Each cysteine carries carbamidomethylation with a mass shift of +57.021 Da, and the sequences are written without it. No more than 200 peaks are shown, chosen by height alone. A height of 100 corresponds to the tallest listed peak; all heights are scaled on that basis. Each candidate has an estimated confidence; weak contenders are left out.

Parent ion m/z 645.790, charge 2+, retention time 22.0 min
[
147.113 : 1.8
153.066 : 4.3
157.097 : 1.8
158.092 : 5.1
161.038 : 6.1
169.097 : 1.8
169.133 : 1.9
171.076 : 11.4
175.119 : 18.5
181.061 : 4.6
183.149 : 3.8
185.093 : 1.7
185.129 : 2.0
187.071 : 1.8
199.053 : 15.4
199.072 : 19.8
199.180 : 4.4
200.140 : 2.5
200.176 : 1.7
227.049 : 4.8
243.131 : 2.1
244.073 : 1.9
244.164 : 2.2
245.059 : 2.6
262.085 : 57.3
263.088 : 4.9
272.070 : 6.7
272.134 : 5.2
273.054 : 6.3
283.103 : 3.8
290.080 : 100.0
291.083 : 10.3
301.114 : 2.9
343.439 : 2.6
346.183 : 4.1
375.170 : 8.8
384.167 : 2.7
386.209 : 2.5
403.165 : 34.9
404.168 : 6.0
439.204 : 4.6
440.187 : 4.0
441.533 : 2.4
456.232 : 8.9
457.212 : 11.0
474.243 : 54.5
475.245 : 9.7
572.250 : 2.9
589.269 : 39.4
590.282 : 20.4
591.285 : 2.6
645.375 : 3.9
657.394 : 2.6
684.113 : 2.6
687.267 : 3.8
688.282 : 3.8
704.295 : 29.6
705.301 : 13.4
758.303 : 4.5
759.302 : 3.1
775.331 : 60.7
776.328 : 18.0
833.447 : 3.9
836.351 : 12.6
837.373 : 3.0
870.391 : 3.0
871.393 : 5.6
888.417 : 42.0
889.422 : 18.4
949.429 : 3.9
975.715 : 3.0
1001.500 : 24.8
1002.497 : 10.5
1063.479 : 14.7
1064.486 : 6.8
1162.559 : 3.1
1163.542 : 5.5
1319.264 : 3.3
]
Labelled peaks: y1 175.119, y3 346.183, y4 474.243, y5 589.269, y6 704.295, y7 775.331, y8 888.417, y9 1001.500, b2 290.080, b3 403.165, y1-NH3 158.092, y2-NH3 272.134, y4-H2O 456.232, y4-NH3 457.212, y6-NH3 687.267, y7-NH3 758.303, y8-NH3 871.393, b2-H2O 272.070, a2 262.085, a3 375.170, int. IA 185.129, int. AN[+0.9840] 187.071, int. DQG 301.114, a2 M+1 263.088, b2 M+1 291.083, b3 M+1 404.168, y4 M+1 475.245, y6 M+1 705.301, y7-NH3 M+1 759.302, y7 M+1 776.328, y8 M+1 889.422, y9 M+1 1002.497
Proposed peptides:
  CEIIAN[+0.9840]DQGNR	0.99
PTMs: deamidation on N6; Theoretical neutral mass: 1289.5670 Da; Intensity explained: 73%; Protein's organism: Madurella mycetomatis; Residues the ladder does not order: C1-E2, G9-N10

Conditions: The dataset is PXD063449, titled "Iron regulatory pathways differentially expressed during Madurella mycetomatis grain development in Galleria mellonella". The sample comes from Madurella mycetomatis. Conditions of this sample: strain: MM55; material: mycelia; treatment: iron limitation; time: 7 days; medium: iron-deplete yeast nitrogen base with glucose and glutamine, pH 6.5; extract: SDS lysate, FASP tryptic digest. Digested with trypsin. Spectra were acquired by HCD fragmentation; the instrument was Q Exactive.